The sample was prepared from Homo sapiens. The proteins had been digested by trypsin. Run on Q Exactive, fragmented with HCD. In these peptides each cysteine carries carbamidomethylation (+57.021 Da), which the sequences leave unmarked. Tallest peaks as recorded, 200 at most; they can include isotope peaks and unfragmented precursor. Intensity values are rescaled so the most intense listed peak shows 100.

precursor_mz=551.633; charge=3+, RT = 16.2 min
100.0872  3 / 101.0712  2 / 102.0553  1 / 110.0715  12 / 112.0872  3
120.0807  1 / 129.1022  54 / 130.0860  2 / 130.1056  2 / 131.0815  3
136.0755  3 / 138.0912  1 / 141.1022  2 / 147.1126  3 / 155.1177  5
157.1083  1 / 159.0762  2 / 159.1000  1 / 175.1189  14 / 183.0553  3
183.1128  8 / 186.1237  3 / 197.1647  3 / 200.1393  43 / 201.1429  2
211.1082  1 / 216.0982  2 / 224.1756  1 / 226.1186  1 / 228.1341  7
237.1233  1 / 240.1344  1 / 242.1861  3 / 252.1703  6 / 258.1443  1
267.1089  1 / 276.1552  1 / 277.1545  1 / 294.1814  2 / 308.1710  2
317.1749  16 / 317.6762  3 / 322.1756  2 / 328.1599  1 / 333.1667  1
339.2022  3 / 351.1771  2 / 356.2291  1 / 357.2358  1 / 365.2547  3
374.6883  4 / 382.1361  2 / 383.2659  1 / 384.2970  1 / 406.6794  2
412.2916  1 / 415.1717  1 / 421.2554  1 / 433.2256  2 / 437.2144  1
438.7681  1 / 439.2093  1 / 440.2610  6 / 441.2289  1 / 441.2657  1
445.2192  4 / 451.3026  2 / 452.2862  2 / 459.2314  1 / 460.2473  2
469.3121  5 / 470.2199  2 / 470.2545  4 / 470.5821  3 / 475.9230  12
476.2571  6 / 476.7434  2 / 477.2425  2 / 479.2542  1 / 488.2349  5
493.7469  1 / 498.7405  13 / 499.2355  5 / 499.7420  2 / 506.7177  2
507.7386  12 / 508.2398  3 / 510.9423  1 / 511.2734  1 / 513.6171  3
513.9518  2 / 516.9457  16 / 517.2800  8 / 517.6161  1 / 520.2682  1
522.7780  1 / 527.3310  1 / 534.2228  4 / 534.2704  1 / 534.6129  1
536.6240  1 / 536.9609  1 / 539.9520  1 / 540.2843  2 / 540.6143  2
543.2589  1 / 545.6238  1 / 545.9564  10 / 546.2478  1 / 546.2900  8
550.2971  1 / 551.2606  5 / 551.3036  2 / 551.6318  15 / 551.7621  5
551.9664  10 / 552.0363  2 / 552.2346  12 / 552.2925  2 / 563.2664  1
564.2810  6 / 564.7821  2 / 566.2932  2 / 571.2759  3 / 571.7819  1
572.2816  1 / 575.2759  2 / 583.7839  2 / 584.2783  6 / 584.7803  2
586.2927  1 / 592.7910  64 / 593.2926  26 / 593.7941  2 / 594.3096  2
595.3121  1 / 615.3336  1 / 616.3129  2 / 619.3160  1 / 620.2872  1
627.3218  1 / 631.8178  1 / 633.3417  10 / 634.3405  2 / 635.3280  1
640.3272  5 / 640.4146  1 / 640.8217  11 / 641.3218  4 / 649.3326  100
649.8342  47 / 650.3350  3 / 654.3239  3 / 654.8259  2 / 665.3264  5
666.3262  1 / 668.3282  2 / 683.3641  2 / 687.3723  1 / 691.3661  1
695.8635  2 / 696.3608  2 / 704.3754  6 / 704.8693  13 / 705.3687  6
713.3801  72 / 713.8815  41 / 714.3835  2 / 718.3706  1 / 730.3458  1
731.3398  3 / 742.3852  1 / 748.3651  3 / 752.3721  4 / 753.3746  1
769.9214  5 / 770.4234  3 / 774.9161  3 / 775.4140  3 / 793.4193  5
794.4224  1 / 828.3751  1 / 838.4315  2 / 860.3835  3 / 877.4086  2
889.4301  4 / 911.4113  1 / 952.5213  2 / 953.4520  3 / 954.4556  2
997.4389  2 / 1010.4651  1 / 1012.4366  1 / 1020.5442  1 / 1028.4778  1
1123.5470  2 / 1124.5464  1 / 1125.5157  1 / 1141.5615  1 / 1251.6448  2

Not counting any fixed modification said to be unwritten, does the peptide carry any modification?
None to report.

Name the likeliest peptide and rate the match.
NLKLGIHEDSTNRR
Estimated confidence: 0.99

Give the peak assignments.
175.1189: y1, 633.3417: y5, 317.1749: y5++, 748.3651: y6, 374.6883: y6++, 877.4086: y7, 439.2093: y7++, 507.7386: y8++, 564.2810: y9++, 592.7910: y10++, 649.3326: y11++, 433.2256: y11+++, 713.3801: y12++, 475.9230: y12+++, 769.9214: y13++, 513.6171: y13+++, 228.1341: b2, 356.2291: b3, 469.3121: b4, 1020.5442: b9, 157.1083: y1-H2O, 615.3336: y5-H2O, 616.3129: y5-NH3, 308.1710: y5-H2O++, 731.3398: y6-NH3, 860.3835: y7-NH3, 997.4389: y8-NH3, 583.7839: y10-H2O++, 584.2783: y10-NH3++, 640.3272: y11-H2O++, 640.8217: y11-NH3++, 704.3754: y12-H2O++, 704.8693: y12-NH3++, 211.1082: b2-NH3, 339.2022: b3-NH3, 451.3026: b4-H2O, 452.2862: b4-NH3, 200.1393: a2, 545.6238: precursor-H2O+++, 545.9564: precursor-NH3+++, 551.6318: precursor+++, 216.0982: internal-TN, 242.1861: internal-LK, 267.1089: internal-HE, 382.1361: internal-HED, 412.2916: internal-LKLG, 421.2554: internal-LGIH, 437.2144: internal-GIHE, 459.2314: internal-STNR, 102.0553: imm. E, 110.0715: imm. H, 112.0872: imm. R-NH3, 201.1429: a2 isotope, 317.6762: y5++ isotope, 476.2571: y12+++ isotope, 508.2398: y8++ isotope, 513.9518: y13+++ isotope, 546.2900: precursor-NH3+++ isotope, 551.9664: precursor+++ isotope, 564.7821: y9++ isotope, 584.7803: y10-NH3++ isotope, 593.2926: y10++ isotope, 593.7941: y10++ 2nd isotope, 634.3405: y5 isotope, 641.3218: y11-NH3++ isotope, 649.8342: y11++ isotope, 650.3350: y11++ 2nd isotope, 705.3687: y12-NH3++ isotope, 713.8815: y12++ isotope, 714.3835: y12++ 2nd isotope, 770.4234: y13++ isotope